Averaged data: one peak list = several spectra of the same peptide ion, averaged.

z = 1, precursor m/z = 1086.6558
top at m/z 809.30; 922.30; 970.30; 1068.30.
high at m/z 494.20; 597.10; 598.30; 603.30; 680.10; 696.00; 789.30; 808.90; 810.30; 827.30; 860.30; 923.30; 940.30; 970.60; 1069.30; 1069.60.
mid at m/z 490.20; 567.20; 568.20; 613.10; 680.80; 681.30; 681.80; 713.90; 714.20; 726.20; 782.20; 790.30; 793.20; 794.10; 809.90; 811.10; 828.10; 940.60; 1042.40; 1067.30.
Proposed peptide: LLAWLETLK (0.99)
Modifications: none; Calculated mass: 1085.6485 Da; Cleavages seen: 7 of 8; Residues the ladder does not order: none
Interpreted peaks: 490.20: y4; 597.10: b5; 603.30: y5; 726.20: b6; 789.30: y6; 790.30: y6 13C; 809.30: b7-H2O; 827.30: b7; 860.30: y7; 922.30: b8-H2O; 923.30: b8-H2O 13C; 940.30: b8

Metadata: The analysed material came from Escherichia coli. Peptides were fragmented with CID. Expect fragment mass errors of up to 0.5 m/z.